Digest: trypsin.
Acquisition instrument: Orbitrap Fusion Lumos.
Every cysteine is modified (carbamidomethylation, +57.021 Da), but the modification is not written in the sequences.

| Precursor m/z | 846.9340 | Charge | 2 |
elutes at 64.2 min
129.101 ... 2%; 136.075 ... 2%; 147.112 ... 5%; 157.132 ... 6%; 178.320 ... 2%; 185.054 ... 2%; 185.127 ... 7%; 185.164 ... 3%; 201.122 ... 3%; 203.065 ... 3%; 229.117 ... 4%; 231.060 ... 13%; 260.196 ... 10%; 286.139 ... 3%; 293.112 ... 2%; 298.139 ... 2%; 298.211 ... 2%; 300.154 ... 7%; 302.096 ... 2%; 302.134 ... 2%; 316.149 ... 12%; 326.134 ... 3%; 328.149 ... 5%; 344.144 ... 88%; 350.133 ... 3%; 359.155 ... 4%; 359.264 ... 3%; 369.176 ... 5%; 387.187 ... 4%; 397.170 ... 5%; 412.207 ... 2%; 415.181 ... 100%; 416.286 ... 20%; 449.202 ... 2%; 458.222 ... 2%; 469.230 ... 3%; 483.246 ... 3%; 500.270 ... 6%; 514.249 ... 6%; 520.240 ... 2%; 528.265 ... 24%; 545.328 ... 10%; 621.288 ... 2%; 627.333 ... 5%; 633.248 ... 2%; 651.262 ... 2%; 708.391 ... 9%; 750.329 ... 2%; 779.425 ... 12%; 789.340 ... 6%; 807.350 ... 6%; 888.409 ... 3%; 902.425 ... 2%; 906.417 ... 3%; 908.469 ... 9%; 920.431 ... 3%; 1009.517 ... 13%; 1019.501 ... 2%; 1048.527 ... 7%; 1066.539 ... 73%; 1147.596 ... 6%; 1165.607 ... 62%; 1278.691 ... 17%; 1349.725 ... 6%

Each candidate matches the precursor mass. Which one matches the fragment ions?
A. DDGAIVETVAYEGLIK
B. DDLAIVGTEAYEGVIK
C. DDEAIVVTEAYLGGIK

The peptide is DDLAIVGTEAYEGVIK (B).

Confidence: 99%
Explained peaks: {"129.101": "y1-H2O+", "136.075": "Y immonium", "147.112": "y1+", "157.132": "LA-CO internal", "185.127": "LA internal", "201.122": "DL-CO internal", "203.065": "a2+", "229.117": "DL internal", "231.060": "b2+", "260.196": "y2+", "286.139": "EGV internal", "293.112": "YE internal", "298.211": "LAI internal", "300.154": "DLA internal", "302.134": "TEA internal", "316.149": "a3+", "326.134": "b3-H2O+", "344.144": "b3+", "350.133": "YEG internal", "359.155": "GTEA internal", "359.264": "y3+", "387.187": "a4+", "397.170": "b4-H2O+", "415.181": "b4+", "416.286": "y4+", "449.202": "YEGV internal", "500.270": "a5+", "528.265": "b5+", "545.328": "y5+", "627.333": "b6+", "708.391": "y6+", "779.425": "y7+", "908.469": "y8+", "1009.517": "y9+", "1048.527": "y10-H2O+", "1066.539": "y10+", "1147.596": "y11-H2O+", "1165.607": "y11+", "1278.691": "y12+", "1349.725": "y13+"}